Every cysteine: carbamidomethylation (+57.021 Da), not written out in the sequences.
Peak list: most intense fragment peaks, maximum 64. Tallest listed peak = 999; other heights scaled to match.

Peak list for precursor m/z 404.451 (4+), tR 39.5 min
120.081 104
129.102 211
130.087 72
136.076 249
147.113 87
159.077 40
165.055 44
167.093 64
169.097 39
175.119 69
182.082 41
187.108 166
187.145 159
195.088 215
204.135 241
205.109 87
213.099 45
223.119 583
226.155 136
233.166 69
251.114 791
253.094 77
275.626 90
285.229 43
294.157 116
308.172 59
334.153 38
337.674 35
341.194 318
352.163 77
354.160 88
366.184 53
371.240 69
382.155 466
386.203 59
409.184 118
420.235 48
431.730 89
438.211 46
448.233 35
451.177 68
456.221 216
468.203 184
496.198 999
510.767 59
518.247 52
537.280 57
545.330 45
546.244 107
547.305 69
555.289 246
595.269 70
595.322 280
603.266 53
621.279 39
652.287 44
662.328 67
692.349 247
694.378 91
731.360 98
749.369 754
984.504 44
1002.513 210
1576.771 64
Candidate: PHM(ox)NVGTIGHVDHGK
Confidence in the match: weak
Alternative assignments: PH(ox)MNVGTIGHVDHGK (weak); P(ox)HMNVGTIGHVDHGK (very weak)
Fragment ions, assuming the first: 147.11 (y1 +K), 204.14 (y2 +G), 341.19 (y3 +H), 456.22 (y4 +D), 555.29 (y5 +V), 692.35 (y6 +H), 749.37 (y7 +G), 431.73 (y8^2+ +I), 510.77 (y10^2+ +GT), 382.16 (b3 +PHM(ox)), 496.20 (b4 +N), 595.27 (b5 +V), 652.29 (b6 +G), 129.10 (y1-H2O), 130.09 (y1-NH3), 187.11 (y2-NH3), 438.21 (y4-H2O), 537.28 (y5-H2O), 337.67 (y6-H2O^2+), 731.36 (y7-H2O), 366.18 (y7-H2O^2+), 1002.51 (y10-H2O), 354.16 (a3), 468.20 (a4), 159.08 (int. GT), 167.09 (int. GH-CO), 195.09 (int. GH), 253.09 (int. DH), 294.16 (int. GHV), 308.17 (int. IGH), 352.16 (int. HVD), 409.18 (int. GHVD)

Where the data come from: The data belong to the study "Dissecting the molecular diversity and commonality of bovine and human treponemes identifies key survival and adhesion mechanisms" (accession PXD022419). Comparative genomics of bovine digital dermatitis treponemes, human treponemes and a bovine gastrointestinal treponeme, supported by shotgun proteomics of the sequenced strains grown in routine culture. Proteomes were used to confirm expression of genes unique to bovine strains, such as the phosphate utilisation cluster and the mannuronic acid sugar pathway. Sample details: organism: Treponema phagedenis; material: cell pellet. Protein cleavage by trypsin. Instrument: Q Exactive.